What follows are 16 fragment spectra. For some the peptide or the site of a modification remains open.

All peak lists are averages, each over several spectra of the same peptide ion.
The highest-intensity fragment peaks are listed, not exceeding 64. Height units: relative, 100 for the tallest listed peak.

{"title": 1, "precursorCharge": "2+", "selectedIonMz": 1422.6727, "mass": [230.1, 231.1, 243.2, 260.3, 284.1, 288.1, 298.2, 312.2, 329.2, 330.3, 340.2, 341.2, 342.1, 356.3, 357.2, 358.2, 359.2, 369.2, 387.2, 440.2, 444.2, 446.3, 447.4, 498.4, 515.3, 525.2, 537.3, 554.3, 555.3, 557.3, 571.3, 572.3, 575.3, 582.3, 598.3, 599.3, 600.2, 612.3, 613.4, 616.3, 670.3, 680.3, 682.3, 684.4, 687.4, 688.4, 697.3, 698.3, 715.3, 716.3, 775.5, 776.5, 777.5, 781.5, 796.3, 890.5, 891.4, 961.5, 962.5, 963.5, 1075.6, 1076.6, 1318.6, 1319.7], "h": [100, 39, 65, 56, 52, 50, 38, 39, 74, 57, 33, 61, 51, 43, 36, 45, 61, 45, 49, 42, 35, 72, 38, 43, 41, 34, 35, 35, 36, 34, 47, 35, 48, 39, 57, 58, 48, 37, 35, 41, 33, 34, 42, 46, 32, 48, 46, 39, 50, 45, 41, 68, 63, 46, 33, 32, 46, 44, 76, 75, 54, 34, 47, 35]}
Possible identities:
#1 NDVDDGVQDIQN[Deamidated]DVNQLADSLESVLK (50%)
#2 NDVDDGVQDIQNDVN[Deamidated]QLADSLESVLK (45%)
The peaks do not settle the modification site.
Annotated peaks (first sequence): b2 230.1; y2 260.3; b3-NH3 312.2; b3 329.2; y3-H2O 341.2; y3 359.2; b4 444.2; y4 446.3; y5 575.3; b6 616.3; y6 688.4; b7-H2O 697.3; b7 715.3; y7 775.5; y8 890.5; y9 961.5

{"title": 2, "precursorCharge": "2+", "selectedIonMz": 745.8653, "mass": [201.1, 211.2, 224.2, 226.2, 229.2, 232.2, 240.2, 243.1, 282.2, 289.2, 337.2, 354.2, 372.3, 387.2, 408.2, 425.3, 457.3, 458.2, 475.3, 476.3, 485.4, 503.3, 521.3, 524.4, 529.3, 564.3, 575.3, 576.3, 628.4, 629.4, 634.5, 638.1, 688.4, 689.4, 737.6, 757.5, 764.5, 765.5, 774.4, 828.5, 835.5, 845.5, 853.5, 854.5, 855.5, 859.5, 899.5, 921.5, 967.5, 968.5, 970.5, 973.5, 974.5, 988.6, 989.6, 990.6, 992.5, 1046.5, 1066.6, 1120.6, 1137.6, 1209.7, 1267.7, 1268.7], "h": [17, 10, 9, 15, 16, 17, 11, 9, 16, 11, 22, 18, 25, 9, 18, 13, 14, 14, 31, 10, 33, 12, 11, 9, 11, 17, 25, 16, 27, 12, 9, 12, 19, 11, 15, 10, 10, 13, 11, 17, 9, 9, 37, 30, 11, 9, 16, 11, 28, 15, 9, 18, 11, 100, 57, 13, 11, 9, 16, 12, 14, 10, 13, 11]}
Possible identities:
#1 PTTAFGAAVVGGDN[Deamidated]GR (90%)
Annotated peaks: y2 232.2; b3-H2O 282.2; b6 575.3; b7-H2O 628.4; b7-H2O 13C 629.4; y8 774.4; y9 845.5; y10-NH3 899.5; y11 973.5; y11 13C 974.5; y12 1120.6

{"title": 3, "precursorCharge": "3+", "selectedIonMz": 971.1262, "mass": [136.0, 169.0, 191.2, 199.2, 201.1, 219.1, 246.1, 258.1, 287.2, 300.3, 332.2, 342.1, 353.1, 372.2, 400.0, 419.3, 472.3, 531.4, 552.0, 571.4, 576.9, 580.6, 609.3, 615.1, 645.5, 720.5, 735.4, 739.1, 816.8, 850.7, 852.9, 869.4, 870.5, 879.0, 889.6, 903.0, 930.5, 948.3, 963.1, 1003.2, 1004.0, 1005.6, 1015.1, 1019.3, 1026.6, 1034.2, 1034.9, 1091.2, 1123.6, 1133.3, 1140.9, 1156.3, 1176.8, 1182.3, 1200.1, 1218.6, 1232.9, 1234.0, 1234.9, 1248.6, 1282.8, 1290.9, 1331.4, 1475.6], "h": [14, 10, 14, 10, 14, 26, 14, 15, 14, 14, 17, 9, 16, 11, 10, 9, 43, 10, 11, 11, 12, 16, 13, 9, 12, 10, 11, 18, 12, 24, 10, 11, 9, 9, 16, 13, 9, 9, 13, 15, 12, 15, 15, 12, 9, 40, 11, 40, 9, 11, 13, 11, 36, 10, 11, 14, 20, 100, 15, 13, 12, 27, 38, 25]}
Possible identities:
#1 FAIIDAVN[Deamidated]GEEYLSGLAEC[Methylthio]FHLPEAR (99%)
Annotated peaks: imm(Y) 136.0; a2 191.2; b2-H2O 201.1; b2 219.1; y2 246.1; b3 332.2; y4 472.3; y7 869.4; y17²⁺ 1005.6; y18²⁺ 1034.2; y19²⁺ 1091.2; y20²⁺ 1140.9; y21²⁺ 1176.8; y10 1218.6; y22²⁺ 1234.0; y23²⁺ 1290.9; y11 1331.4; y13 1475.6

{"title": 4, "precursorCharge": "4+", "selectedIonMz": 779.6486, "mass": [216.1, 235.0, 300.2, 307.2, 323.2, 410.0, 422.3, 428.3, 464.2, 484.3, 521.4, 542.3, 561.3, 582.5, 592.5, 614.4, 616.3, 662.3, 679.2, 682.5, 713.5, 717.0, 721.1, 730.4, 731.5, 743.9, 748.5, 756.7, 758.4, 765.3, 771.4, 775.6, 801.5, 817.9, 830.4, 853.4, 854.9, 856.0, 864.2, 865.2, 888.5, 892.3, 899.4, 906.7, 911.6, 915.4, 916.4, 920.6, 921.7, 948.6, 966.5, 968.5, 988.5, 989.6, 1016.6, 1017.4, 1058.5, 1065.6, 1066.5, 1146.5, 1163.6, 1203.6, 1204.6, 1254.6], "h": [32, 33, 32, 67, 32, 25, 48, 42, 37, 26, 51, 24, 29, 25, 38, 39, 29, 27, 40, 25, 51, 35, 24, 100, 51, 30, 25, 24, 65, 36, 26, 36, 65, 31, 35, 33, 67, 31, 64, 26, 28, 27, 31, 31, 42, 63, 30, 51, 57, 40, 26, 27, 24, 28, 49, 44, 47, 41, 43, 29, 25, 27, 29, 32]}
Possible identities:
#1 GHQVVASSSLVPHNDPTLL[Label:13C(6)]FTNAGMNQFK (90%)
Annotated peaks: b3 323.2; y3 or b4 422.3; b5 521.4; b6 592.5; b7-NH3 662.3; b8-H2O 748.5; b15²⁺ 765.3; b9 853.4; b17²⁺ 864.2; b18²⁺ 920.6; b10 966.5; b11 1065.6

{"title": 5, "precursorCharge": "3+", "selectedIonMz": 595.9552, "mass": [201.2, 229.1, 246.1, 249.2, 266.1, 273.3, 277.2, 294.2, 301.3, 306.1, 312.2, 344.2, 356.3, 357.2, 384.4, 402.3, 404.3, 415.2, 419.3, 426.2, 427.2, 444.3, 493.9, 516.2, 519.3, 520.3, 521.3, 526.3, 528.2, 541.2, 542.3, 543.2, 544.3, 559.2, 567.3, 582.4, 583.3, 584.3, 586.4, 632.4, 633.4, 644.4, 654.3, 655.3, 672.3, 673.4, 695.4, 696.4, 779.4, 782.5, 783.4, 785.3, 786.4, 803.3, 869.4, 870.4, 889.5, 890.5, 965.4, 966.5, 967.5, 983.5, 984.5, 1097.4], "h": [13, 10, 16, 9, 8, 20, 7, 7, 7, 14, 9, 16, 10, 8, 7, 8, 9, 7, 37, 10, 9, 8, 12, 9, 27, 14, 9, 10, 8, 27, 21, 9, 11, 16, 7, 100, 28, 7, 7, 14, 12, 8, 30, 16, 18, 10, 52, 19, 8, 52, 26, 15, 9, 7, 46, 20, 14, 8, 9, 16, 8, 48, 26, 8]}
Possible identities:
#1 QSLDDLMNSSLYLMR (99%)
Annotated peaks: a3 301.3; y2 306.1; b3-NH3 312.2; y3 419.3; b4-H2O or y7-H2O²⁺ 426.2; b4 444.3; b9-H2O²⁺ 493.9; b5-H2O 541.2; b5 559.2; y4 582.4; y4 13C 583.3; a6 644.4; b6-H2O 654.3; b6 672.3; b6 13C 673.4; y5 695.4; y5 13C 696.4; y6 782.5; y6 13C 783.4; b7-H2O 785.3; b7-H2O 13C 786.4; b7 803.3; y7 869.4; y7 13C 870.4; y8-H2O 965.4; y8-NH3 966.5; y8-NH3 13C 967.5; y8 983.5; y8 13C 984.5; y9-NH3 1097.4

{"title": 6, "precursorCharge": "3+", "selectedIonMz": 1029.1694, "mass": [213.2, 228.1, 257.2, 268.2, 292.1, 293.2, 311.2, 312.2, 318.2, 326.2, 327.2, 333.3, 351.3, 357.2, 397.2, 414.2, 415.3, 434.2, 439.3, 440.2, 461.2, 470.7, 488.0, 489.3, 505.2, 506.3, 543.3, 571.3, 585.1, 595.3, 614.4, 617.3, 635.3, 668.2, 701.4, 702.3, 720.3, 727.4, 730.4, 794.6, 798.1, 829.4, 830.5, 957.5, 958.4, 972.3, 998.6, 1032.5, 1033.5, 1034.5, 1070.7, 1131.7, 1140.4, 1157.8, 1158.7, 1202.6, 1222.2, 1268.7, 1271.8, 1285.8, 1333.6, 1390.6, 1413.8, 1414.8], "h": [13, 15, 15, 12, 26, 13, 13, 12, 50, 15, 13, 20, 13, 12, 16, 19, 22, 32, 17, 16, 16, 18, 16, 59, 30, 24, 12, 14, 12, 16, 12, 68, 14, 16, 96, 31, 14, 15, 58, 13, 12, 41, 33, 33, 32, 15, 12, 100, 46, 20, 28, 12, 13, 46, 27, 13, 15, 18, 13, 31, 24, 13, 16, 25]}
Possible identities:
#1 Q[Gln->pyro-Glu]TLYQLMDGLN[Deamidated]TFYQQSLQQPVATSAR (99%)
Annotated peaks: b2 213.2; y2-H2O 228.1; b3 326.2; y3 333.3; y7²⁺ 351.3; y8²⁺ 415.3; y4 434.2; a4 461.2; b4 489.3; y5 505.2; b5 617.3; y7 701.4; y7 13C 702.3; b6 730.4; y8 829.4; y9 957.5; y10 1070.7; y11 1157.8; y11 13C 1158.7; y12-NH3 1268.7; y12 1285.8; y13 1413.8

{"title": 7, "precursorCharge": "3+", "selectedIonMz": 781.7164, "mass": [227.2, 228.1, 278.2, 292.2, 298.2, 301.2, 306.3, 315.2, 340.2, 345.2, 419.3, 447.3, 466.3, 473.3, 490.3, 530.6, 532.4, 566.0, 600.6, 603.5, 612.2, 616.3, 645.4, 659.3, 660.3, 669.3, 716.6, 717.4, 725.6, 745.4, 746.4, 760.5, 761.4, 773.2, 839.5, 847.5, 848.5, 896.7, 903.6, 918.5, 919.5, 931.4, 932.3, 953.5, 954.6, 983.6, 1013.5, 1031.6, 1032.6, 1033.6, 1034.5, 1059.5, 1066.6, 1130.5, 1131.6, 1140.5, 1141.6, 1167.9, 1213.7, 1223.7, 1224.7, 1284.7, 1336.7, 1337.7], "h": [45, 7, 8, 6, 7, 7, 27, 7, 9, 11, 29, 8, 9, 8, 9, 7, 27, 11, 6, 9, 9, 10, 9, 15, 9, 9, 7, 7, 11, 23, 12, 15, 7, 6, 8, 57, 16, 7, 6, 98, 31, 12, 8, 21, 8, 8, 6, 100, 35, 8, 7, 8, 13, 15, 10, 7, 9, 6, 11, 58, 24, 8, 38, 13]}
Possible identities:
#1 HYSVEEWQAFINNSSADVL[Label:13C(6)]K (99%)
Annotated peaks: b2 301.2; b7²⁺ 466.3; b9²⁺ 566.0; b5 616.3; y7 725.6; b6 745.4; b6 13C 746.4; y8 839.5; b7 931.4; b7 13C 932.3; y9 953.5; y9 13C 954.6; b8 1059.5; y10 1066.6; b9 1130.5; b9 13C 1131.6; y11 1213.7; y12 1284.7

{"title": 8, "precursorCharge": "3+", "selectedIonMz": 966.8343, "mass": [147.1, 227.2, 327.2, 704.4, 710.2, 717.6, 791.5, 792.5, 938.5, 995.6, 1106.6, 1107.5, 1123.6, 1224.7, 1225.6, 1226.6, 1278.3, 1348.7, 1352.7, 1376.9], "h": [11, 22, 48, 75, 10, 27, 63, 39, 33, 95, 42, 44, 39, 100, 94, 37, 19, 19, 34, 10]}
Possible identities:
#1 INVSYDDKTGLLNIQTQGFSPEFALK (90%)
Annotated peaks: y1 147.1; b3 327.2; y6 704.4; b13²⁺ 717.6; y7 791.5; y7 13C 792.5; y8 938.5; y9 995.6; y10-NH3 1106.6; y10 1123.6; y11 1224.7; y11 13C 1225.6; y12 1352.7; b25²⁺ 1376.9

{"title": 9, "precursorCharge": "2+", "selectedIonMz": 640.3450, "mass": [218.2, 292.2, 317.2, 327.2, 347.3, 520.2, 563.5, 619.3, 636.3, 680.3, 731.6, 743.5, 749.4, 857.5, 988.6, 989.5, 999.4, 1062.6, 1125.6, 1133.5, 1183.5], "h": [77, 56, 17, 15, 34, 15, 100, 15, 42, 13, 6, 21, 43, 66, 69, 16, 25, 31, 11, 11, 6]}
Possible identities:
#1 PGHMNVLLAEAK (99%)
Annotated peaks: y2 218.2; b3 292.2; y3 347.3; b5-NH3 520.2; y10²⁺ 563.5; b6-NH3 619.3; b6 636.3; b7-H2O 731.6; y7 743.5; b7 749.4; y8 857.5; y9 988.6; y9 13C 989.5; b10 1062.6; y10 1125.6; b11 1133.5

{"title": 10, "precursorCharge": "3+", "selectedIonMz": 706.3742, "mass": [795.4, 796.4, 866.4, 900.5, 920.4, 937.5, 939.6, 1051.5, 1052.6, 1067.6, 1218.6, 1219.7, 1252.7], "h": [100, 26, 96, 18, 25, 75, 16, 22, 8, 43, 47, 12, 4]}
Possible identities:
#1 L[Label:13C(6)]KAPEPQEPALAANSQSFGR (90%)
Annotated peaks: y7 795.4; y7 13C 796.4; y8 866.4; y9-NH3 920.4; y9 937.5; b10 1067.6; y12 1218.6; y12 13C 1219.7

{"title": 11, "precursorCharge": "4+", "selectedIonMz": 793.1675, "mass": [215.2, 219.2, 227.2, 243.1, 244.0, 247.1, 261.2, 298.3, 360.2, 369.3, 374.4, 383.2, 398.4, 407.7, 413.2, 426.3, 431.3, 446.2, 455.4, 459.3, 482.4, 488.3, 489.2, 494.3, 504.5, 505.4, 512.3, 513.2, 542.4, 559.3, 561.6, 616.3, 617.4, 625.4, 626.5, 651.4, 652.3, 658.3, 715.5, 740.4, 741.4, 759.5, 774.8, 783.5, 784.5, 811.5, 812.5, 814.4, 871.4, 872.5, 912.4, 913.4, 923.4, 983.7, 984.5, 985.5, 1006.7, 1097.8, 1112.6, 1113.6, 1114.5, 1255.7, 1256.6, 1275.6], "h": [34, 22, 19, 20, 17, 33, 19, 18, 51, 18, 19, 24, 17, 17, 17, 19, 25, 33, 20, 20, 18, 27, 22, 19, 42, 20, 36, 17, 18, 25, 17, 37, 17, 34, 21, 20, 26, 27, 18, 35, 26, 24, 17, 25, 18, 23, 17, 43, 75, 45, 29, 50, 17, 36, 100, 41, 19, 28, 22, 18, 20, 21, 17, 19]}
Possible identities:
#1 DMAQLVTPNITLINTMTNTILGPEEVVNK (90%)
Annotated peaks: a2 219.2; b2 247.1; y2 261.2; y3 360.2; y7²⁺ 407.7; b4 446.2; y4 459.3; b5 559.3; b6 658.3; b7 759.5; y7 814.4; y8 871.4; y8 13C 872.5; y9 984.5; y9 13C 985.5; y10 1097.8

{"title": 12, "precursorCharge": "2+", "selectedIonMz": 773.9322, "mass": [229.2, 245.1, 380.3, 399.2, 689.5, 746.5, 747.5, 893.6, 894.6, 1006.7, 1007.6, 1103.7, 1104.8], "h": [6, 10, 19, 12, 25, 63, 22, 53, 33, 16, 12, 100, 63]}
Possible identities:
#1 AAGDEPLFGPVL[Label:13C(6)]NIK (90%)
Annotated peaks: y6 689.5; y7 746.5; y7 13C 747.5; y8 893.6; y8 13C 894.6; y9 1006.7; y9 13C 1007.6; y10 1103.7; y10 13C 1104.8

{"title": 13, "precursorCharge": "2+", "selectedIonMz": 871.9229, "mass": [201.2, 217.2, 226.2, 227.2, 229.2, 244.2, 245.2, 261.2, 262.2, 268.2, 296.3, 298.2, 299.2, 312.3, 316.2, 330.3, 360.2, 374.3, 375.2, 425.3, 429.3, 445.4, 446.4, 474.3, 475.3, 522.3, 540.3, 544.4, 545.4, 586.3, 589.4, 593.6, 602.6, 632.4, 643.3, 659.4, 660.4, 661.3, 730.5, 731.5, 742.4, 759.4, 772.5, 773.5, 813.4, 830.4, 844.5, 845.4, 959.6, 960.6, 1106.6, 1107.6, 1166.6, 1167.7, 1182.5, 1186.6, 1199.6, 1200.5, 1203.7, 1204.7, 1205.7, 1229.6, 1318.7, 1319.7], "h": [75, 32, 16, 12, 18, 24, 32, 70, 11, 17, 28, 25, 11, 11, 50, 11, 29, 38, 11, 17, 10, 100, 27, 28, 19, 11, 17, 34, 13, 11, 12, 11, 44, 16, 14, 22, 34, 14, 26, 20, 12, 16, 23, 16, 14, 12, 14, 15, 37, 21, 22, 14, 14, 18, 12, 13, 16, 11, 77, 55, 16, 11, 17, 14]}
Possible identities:
#1 Q[Gln->pyro-Glu]LAEDPFN[Deamidated]NWVALNK (55%)
#2 Q[Gln->pyro-Glu]LAEDPFNN[Deamidated]WVALNK (35%)
#3 Q[Gln->pyro-Glu]LAEDPFNNWVALN[Deamidated]K (5%)
The peaks do not settle the modification site.
Annotated peaks (first sequence): y2-NH3 244.2; y2 261.2; a3 268.2; b3 296.3; y3 374.3; y3 13C 375.2; b4 425.3; y4 445.4; y4 13C 446.4; b5-H2O 522.3; b5 540.3; y5 544.4; y5 13C 545.4; y10²⁺ 602.6; y6 730.5; y7 844.5; y8 959.6; y8 13C 960.6; y9 1106.6; y9 13C 1107.6; b10-NH3 1182.5; y10-NH3 1186.6; b10 1199.6; b10 13C 1200.5; y10 1203.7; y10 13C 1204.7; y11 1318.7; y11 13C 1319.7

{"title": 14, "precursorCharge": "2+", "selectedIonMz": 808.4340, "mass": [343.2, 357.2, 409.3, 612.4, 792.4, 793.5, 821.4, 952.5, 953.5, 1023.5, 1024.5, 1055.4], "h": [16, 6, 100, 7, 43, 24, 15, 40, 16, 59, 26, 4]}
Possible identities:
#1 Q[Gln->pyro-Glu]LLAALAC[Carbamidomethyl]PEHL[Label:13C(6)]YK (90%)
Annotated peaks: b4 409.3; y6 792.4; y6 13C 793.5; y7 952.5; y7 13C 953.5; y8 1023.5; y8 13C 1024.5

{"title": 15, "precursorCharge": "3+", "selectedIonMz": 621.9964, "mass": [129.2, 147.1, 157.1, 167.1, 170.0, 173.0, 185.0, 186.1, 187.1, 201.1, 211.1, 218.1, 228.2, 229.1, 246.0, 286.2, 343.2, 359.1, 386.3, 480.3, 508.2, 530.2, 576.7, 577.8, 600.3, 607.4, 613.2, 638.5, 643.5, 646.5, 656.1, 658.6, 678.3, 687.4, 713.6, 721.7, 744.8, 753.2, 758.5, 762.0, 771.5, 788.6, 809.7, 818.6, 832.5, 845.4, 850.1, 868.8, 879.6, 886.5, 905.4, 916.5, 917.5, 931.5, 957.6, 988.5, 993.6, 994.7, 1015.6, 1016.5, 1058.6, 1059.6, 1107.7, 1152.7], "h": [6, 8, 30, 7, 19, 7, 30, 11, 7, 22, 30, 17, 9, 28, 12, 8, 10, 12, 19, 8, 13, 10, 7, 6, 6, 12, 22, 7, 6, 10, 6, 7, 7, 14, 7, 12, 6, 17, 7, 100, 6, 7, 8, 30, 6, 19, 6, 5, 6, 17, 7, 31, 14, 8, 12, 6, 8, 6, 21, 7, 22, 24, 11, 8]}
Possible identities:
#1 NMINVALNN[Deamidated]GTLQHPVK (45%)
#2 NMIN[Deamidated]VALNNGTLQHPVK (25%)
#3 N[Deamidated]MINVALNNGTLQHPVK (15%)
#4 NMINVALN[Deamidated]NGTLQHPVK (10%)
The peaks do not settle the modification site.
Annotated peaks (first sequence): y1-H2O 129.2; y1 147.1; a2 218.1; y2-NH3 or b2-NH3 229.1; b2 or y2 246.0; y3 343.2; b3 359.1; y4 480.3; b6 643.5; y13-H2O²⁺ 687.4; b15²⁺ or y15²⁺ 809.7; y8 879.6

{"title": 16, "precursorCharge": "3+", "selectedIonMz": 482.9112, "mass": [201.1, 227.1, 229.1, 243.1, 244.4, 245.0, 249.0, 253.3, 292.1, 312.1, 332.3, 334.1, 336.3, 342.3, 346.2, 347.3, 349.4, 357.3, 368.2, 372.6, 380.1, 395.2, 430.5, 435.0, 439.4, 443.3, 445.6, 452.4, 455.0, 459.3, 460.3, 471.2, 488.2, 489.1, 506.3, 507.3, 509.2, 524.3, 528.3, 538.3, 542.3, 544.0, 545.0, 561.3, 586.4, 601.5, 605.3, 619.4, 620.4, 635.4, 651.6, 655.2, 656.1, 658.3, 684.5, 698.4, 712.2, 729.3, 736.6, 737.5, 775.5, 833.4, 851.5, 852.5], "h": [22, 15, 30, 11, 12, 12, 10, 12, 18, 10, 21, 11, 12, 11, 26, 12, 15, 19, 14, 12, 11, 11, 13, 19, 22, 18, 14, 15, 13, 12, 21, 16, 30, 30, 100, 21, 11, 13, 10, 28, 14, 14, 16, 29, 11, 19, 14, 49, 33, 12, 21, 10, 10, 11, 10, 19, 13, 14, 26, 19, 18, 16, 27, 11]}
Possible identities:
#1 QDLMLAGVIC[Carbamidomethyl]GNR (99%)
Annotated peaks: b2-NH3 227.1; y3 346.2; b3 357.3; a4 460.3; b4 or y4-H2O 488.2; y4 506.3; y4 13C 507.3; b5 601.5; y5 619.4; y7 775.5

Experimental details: This one is from Escherichia coli. The method of fragmentation was HCD. Low-resolution MS/MS; allow 0.5 m/z on fragment masses.